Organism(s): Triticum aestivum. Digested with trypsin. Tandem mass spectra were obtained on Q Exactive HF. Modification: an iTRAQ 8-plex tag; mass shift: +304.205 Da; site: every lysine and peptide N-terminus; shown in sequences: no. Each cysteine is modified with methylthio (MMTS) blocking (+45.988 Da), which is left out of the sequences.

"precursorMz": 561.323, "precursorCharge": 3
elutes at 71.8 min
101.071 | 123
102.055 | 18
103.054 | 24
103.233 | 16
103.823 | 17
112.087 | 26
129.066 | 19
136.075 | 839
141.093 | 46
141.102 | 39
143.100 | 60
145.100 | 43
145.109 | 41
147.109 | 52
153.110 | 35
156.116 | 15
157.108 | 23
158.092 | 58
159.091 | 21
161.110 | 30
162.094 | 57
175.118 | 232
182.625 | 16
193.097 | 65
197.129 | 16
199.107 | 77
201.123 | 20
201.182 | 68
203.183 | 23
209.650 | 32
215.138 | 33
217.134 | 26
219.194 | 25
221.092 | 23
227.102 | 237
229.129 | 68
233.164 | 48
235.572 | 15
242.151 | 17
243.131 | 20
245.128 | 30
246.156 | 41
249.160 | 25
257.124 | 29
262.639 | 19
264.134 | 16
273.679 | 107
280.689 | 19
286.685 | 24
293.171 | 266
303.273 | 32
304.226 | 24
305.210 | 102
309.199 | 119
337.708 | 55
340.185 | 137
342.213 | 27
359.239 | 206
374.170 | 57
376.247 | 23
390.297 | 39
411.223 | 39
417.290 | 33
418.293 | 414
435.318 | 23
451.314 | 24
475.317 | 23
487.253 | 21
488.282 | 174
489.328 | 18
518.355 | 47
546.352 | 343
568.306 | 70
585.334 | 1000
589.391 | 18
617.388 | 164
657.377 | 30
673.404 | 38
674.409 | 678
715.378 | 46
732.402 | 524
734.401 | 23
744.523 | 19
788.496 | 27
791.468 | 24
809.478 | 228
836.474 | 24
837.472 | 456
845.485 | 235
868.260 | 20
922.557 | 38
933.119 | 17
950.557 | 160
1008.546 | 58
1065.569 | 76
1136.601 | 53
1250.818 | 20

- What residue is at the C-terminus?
  R = arginine.

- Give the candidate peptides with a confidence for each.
  LQAGYLFPEIAR
Reliability: 0.99

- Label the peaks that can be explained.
  y5+ = 585.334, immonium Y = 136.075, b4+ = 674.409, y6+ = 732.402, b5+ = 837.472, b1+ = 418.293, b2+ = 546.352, y5++ = 293.171, internal PE = 227.102, y7+ = 845.485, y1+ = 175.118, a5+ = 809.478, y3+ = 359.239, y4+ = 488.282, b3+ = 617.388, b6+ = 950.557, internal PEI = 340.185, immonium Q = 101.071, tag ion = 305.210, internal PE-CO = 199.107, y9+ = 1065.569, y5-NH3+ = 568.306, y2-NH3+ = 229.129, internal GY-CO = 193.097, y8+ = 1008.546, y1-NH3+ = 158.092, internal FPE = 374.170, y10+ = 1136.601, a2+ = 518.355, y6-NH3+ = 715.378, y2+ = 246.156, internal PEIA = 411.223, a1+ = 390.297, a6+ = 922.557, internal EI-CO = 215.138, internal FP = 245.128, internal QAG = 257.124, y3-NH3+ = 342.213, immonium R-NH3 = 112.087, internal FP-CO = 217.134, y1-H2O+ = 157.108, internal GY = 221.092, internal LFPE = 487.253, internal EI = 243.131, internal AG = 129.066, immonium E = 102.055, a3+ = 589.391

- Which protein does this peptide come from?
  Aminotransferase class I/classII large domain-containing protein (CFC21_051957, A0A9R1G9G9), residues 71 to 82; it is shared, with other genes numbering 4.

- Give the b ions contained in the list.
  b1, b2, b3, b4, b5 and b6.

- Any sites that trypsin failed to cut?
  No missed sites.

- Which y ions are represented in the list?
  y1, y2, y3, y4, y5, y6, y7, y8, y9 and y10.